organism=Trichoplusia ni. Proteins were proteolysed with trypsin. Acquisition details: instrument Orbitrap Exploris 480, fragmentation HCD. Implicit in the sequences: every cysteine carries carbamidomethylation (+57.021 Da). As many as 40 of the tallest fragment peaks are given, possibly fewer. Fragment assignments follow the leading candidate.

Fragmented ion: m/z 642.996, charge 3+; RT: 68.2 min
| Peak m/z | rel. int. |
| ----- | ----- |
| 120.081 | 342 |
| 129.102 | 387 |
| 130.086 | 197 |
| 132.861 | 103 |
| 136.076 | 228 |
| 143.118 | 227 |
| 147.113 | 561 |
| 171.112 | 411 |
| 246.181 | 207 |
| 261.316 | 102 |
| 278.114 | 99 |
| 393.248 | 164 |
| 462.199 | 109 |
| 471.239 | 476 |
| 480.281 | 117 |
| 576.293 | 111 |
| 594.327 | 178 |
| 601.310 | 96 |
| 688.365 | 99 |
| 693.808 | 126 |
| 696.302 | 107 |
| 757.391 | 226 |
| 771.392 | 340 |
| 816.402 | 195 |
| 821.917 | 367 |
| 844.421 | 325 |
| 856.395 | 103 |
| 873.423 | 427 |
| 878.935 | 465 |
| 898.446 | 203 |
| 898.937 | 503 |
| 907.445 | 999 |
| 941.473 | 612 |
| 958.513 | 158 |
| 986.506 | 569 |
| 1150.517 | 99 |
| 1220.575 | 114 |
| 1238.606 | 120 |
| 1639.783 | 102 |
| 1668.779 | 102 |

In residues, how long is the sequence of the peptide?
Residues: 17.

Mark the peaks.
immonium F	120.081
y1-H2O	129.102
y1-NH3	130.086
immonium Y	136.076
a2	143.118
y1	147.113
b2	171.112
y2	246.181
int(YN)	278.114
y3	393.248
int(PSYN)	462.199
y8++	471.239
y4	480.281
y5	594.327
int(PSYNSF)	696.302
y6	757.391
y13++	771.392
y14++	821.917
y7	844.421
y15++	878.935
y16-H2O++	898.446
y16-NH3++	898.937
y16++	907.445
y8	941.473
a9	958.513
b9	986.506
y11	1238.606

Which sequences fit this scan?
* LGNTFRPAEPSYNSFVK 0.99

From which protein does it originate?
Midasin (LOC113494871, A0A7E5VLK3), residues 3176 to 3192.

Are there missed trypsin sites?
None present.

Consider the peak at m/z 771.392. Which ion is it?
Ion y13++ is the peak at m/z 771.392: the last 13 residues (FRPAEPSYNSFVK), charge 2+.

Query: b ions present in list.
b2 and b9.